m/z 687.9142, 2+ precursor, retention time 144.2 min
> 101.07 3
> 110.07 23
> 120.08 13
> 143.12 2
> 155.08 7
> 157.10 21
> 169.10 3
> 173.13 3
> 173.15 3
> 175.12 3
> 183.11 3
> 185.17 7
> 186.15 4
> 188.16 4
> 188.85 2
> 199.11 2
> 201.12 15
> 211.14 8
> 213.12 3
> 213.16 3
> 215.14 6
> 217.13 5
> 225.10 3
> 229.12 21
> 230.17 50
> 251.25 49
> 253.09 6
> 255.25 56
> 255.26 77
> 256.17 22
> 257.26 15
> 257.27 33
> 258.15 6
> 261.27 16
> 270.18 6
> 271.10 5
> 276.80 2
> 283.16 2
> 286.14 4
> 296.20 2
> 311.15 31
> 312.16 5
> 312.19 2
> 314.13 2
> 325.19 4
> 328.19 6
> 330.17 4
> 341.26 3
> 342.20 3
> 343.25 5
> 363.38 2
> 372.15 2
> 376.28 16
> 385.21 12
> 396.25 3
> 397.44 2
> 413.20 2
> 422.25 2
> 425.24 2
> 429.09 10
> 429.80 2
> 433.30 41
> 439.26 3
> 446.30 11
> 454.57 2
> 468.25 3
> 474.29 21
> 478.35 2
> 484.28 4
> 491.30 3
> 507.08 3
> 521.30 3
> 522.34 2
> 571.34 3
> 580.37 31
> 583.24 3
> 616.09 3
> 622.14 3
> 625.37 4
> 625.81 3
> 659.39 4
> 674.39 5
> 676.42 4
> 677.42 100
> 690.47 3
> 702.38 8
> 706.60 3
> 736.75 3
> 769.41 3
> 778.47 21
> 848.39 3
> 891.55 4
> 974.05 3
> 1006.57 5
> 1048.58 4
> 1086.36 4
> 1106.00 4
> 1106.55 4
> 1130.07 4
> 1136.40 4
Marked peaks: 677.42: y4, 230.17: intact tag, 433.30: y2, 580.37: y3, 256.17: b3, 778.47: y5, 157.10: b2, 376.28: y1, 120.08: Imm-F, 385.21: int(GVID), 328.19: int(VID), 270.18: int(GVI), 1006.57: y7, 312.16: int(DLT-18), 484.28: b5, 891.55: y6, 330.17: int(DLT), 342.20: int(IDL), 312.19: int(LTP)
Candidates, best first: {"VGVIDLTPFGK(+229.16)": "very strong"}
Error: +1.2 ppm | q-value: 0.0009 | Measured neutral mass: 1373.814 Da

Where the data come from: Sample origin: Cyprinodon variegatus. Experimental condition: run type: fraction series; material: liver; sex: male; TMT mix: 5 ethinyl estradiol 100 ng/L pools and 5 solvent control (DMSO) pools; time: 7 days exposure. The peptides result from digestion with trypsin. Note that the instrument was LTQ Orbitrap Elite.